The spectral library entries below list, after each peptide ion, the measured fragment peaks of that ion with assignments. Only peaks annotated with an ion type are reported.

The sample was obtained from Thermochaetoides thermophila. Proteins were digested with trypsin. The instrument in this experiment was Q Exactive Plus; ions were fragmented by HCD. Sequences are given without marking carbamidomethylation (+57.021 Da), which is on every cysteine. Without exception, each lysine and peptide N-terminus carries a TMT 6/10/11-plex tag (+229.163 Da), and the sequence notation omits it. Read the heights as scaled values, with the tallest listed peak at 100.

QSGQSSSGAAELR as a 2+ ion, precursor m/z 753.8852
175.118;63 "y1"
230.169;56 "intact tag"
288.202;100 "y2"
330.232;27 "a1"
358.227;58 "b1"
445.260;27 "b2"
502.277;19 "b3"
630.337;30 "b4"
744.881;23 "precursor-H2O++"
745.377;78 "precursor-NH3++"
790.402;12 "y8"
804.403;23 "b6"
877.433;22 "y9"
948.457;18 "b8"
1019.492;30 "b9"
1062.517;38 "y11"
1090.524;32 "b10"
1149.545;89 "y12"
1191.570;14 "a11"
1219.571;98 "b11"
1332.646;27 "b12"
Est. probability: 99%

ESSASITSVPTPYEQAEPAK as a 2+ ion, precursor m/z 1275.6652
230.169;21 "intact tag"
233.127;2 "int. PY-CO"
261.122;3 "int. PY"
331.216;4 "a1"
359.211;10 "b1"
376.274;23 "y1"
390.165;5 "int. PYE"
446.243;7 "b2"
447.311;2 "y2"
505.281;3 "a3"
518.224;3 "int. PYEQ"
533.275;10 "b3"
544.364;100 "y3"
576.318;5 "a4"
586.303;2 "b4-H2O"
588.266;3 "int. PTPYE"
589.261;4 "int. PYEQA"
604.312;17 "b4"
655.397;5 "y4-H2O"
663.350;5 "a5"
673.335;6 "b5-H2O"
673.406;19 "y4"
691.345;37 "b5"
716.326;2 "int. PTPYEQ"
718.303;6 "int. PYEQAE"
744.444;16 "y5"
776.433;9 "a6"
786.417;9 "b6-H2O"
804.428;28 "b6"
855.480;3 "y6-NH3"
872.503;9 "y6"
887.468;6 "b7-H2O"
905.476;27 "b7"
964.515;5 "a8"
974.497;38 "b8-H2O"
983.535;2 "y7-H2O"
992.508;53 "b8"
1001.542;7 "y7"
1063.579;12 "a9"
1073.565;45 "b9-H2O"
1091.575;40 "b9"
1261.660;28 "y9"
1266.659;5 "precursor-H2O++"
1289.677;9 "b11"
1362.711;4 "y10"
1441.753;3 "y11-H2O"
1442.750;4 "y11-H2O isotope"
1459.759;45 "y11"
1558.832;3 "y12"
1645.859;3 "y13"
Est. probability: 99%

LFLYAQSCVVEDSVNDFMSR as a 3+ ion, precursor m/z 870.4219
101.071;6 "imm. Q"
120.080;5 "imm. F"
133.043;12 "imm. C(cam)"
136.075;18 "imm. Y"
175.118;8 "y1"
200.102;15 "int. AQ"
229.118;5 "int. VE"
230.169;8 "intact tag"
232.111;6 "int. CV-CO"
248.069;6 "int. SC"
260.105;5 "int. CV"
262.150;10 "y2"
343.252;9 "b1"
377.145;4 "int. NDF"
393.190;8 "y3"
490.321;15 "b2"
540.258;31 "y4"
603.405;60 "b3"
655.286;6 "y5"
766.468;100 "b4"
769.328;35 "y6"
837.504;62 "b5"
868.395;19 "y7"
955.427;39 "y8"
965.562;32 "b6"
1034.583;10 "b7-H2O"
1052.595;17 "b7"
1070.454;50 "y9"
1181.475;10 "y10-H2O"
1194.611;7 "b8-H2O"
1199.496;52 "y10"
1212.623;18 "b8"
1281.543;7 "y11-NH3"
1298.564;50 "y11"
1311.693;6 "b9"
1312.696;7 "b9 isotope"
1397.633;12 "y12"
Est. probability: 99%

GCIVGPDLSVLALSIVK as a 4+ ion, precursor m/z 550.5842
173.128;7 "int. LS-CO"
183.112;3 "int. LS-H2O"
201.123;6 "int. LS"
213.086;6 "int. PD"
230.169;7 "intact tag"
254.148;4 "int. VGP"
270.107;10 "int. GPD"
326.169;6 "int. PDL"
376.274;51 "y1"
383.190;3 "int. GPDL"
447.221;35 "b2"
475.342;100 "y2"
532.310;14 "a3"
560.305;62 "b3"
588.427;19 "y3"
631.378;5 "a4"
659.373;44 "b4"
675.458;37 "y4"
716.393;21 "b5"
788.543;10 "y5"
859.578;11 "y6"
928.473;13 "b7"
972.660;7 "y7"
1110.576;13 "b9-H2O"
1128.582;6 "b9"
1158.761;4 "y9"
1227.665;6 "b10"
Est. probability: 99%

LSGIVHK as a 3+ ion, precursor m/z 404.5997
110.071;43 "imm. H"
209.140;1 "int. VH-CO"
230.170;30 "intact tag"
237.134;3 "int. VH"
257.170;53 "y2++"
258.144;1 "int. SGI"
306.705;5 "y3++"
315.259;4 "a1"
343.253;9 "b1"
359.248;2 "y1-NH3"
376.275;78 "y1"
402.291;1 "a2"
412.275;2 "b2-H2O"
430.285;13 "b2"
435.273;2 "y6++"
459.312;7 "a3"
469.297;5 "b3-H2O"
487.307;100 "b3"
495.323;3 "y2-H2O"
513.334;67 "y2"
572.396;47 "a4"
600.391;71 "b4"
612.402;10 "y3"
671.465;5 "a5"
699.460;17 "b5"
Est. probability: 99%